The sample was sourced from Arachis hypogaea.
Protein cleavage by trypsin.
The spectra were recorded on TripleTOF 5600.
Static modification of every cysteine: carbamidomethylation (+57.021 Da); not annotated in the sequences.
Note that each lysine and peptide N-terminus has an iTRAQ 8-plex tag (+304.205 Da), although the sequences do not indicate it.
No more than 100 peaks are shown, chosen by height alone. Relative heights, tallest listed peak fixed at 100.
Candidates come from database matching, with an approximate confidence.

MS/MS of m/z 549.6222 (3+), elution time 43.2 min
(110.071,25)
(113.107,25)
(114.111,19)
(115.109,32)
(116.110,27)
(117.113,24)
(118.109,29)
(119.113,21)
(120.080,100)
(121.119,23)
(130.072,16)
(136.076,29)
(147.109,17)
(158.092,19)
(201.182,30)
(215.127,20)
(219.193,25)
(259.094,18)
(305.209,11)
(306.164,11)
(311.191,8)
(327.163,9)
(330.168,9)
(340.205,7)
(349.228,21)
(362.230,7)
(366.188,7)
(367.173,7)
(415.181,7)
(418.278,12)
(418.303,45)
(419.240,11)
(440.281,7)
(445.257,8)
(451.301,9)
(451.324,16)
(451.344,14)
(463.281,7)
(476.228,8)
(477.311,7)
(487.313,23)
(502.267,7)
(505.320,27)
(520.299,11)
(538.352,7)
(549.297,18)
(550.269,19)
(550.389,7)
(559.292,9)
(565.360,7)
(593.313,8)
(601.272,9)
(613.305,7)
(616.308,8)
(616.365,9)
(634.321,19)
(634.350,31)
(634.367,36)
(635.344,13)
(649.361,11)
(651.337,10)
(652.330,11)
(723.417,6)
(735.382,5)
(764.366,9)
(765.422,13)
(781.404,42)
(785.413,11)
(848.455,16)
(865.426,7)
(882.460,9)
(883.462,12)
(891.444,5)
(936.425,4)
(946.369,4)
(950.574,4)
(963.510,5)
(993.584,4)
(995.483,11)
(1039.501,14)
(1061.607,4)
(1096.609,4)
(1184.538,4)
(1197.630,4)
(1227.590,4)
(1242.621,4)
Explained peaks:
| m/z | ion |
|---|---|
| 306.164 | y2 +MR |
| 419.240 | y3 +I |
| 520.299 | y4 +T |
| 634.350 | y5 +N |
| 781.404 | y6 +F |
| 882.460 | y7 +T |
| 418.303 | b1 +L |
| 634.367 | b3 +SE |
| 765.422 | b4 +M |
| 158.092 | y1-NH3 |
| 865.426 | y7-NH3 |
| 995.483 | y8-H2O |
| 616.365 | b3-H2O |
| 848.455 | b5-H2O |
| 113.107 | reporter |
| 114.111 | reporter |
| 115.109 | reporter |
| 116.110 | reporter |
| 117.113 | reporter |
| 118.109 | reporter |
| 119.113 | reporter |
| 121.119 | reporter |
Candidate sequences:
- LSEMTFNTIMR - very high
Chemical formula: C64[13C]7H119N18[15N]O21S2
Calculated monoisotopic mass: 1645.8475 Da
Matched intensity: 38%
Bond coverage: 8 of 10
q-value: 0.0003